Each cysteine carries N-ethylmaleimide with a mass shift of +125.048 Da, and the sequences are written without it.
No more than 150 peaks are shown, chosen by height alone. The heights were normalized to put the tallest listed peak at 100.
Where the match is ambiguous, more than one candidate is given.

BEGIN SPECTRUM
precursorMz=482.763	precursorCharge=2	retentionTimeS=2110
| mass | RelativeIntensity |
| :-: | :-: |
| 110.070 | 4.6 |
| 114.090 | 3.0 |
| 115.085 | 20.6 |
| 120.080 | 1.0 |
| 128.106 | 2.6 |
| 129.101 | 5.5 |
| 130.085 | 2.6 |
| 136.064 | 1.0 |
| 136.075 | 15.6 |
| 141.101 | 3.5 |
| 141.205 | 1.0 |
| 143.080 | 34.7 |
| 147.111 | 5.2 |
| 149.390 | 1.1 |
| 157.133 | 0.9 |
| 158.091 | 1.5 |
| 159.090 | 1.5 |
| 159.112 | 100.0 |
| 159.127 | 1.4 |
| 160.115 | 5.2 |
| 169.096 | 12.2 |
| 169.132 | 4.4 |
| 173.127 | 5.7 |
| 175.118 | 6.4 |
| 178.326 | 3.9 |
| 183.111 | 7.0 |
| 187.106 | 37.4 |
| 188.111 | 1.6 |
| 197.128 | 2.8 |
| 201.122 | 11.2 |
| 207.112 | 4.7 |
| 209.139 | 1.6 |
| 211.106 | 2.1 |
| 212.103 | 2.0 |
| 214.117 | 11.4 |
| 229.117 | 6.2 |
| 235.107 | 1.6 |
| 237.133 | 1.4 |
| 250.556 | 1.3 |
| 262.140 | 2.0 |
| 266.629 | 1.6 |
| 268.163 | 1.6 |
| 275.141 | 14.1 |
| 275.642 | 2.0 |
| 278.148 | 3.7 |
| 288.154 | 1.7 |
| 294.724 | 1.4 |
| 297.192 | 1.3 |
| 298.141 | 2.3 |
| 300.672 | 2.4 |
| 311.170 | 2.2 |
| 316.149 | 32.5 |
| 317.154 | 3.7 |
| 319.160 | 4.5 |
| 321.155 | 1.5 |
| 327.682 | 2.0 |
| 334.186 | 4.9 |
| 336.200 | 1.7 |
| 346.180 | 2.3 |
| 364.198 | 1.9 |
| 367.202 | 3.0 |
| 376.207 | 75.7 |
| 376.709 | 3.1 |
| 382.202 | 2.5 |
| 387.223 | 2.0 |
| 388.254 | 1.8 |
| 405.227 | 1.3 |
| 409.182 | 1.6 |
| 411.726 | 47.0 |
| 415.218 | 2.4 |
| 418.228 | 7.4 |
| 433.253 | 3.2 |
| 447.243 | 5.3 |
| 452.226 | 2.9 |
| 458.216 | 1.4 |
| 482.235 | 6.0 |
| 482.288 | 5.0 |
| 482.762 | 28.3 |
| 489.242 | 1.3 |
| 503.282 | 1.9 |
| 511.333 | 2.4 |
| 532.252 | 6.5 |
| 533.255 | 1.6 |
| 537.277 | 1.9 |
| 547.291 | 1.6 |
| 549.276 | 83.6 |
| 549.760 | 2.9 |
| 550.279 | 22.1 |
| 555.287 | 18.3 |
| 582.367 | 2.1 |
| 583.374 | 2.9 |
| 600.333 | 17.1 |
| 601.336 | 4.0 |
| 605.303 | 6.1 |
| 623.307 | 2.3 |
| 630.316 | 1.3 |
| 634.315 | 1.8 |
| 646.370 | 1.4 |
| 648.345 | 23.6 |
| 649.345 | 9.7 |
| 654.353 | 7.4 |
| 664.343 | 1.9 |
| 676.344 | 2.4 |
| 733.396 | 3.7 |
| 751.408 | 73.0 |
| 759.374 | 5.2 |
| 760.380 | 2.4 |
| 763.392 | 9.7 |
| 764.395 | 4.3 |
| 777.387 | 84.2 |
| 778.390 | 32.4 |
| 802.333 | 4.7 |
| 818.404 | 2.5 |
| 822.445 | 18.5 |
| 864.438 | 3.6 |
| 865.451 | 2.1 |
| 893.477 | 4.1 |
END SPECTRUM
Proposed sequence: AAAPVHVGDK (confident)
Molecular formula: C42H69N13O13 | Monoisotopic mass: 963.5138 Da | Intensity explained: 38%
Peak annotations: 147.111 y1 | 262.140 y2 | 319.160 y3 | 418.228 y4 | 555.287 y5 | 278.148 y5²⁺ | 654.353 y6 | 327.682 y6²⁺ | 751.408 y7 | 376.207 y7²⁺ | 822.445 y8 | 411.726 y8²⁺ | 893.477 y9 | 447.243 y9²⁺ | 143.080 b2 | 214.117 b3 | 311.170 b4 | 547.291 b6 | 646.370 b7 | 818.404 b9 | 129.101 y1-H2O | 130.085 y1-NH3 | 537.277 y5-H2O | 733.396 y7-H2O | 367.202 y7-H2O²⁺ | 115.085 a2 | 482.762 parent²⁺ | 268.163 APV internal | 334.186 PVH internal | 336.200 VHV internal | 409.182 HVGD internal | 433.253 PVHV internal | 605.303 PVHVGD internal | 110.070 H immonium | 376.709 y7²⁺+i

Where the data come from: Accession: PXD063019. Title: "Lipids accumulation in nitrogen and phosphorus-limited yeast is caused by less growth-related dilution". Organisms in this study: Yarrowia lipolytica and Rhodotorula toruloides. Sample conditions: strain: IFO0880; material: cells; method: label-free data-dependent acquisition, Orbitrap Fusion Lumos. enzyme=trypsin. The spectra were recorded with HCD fragmentation.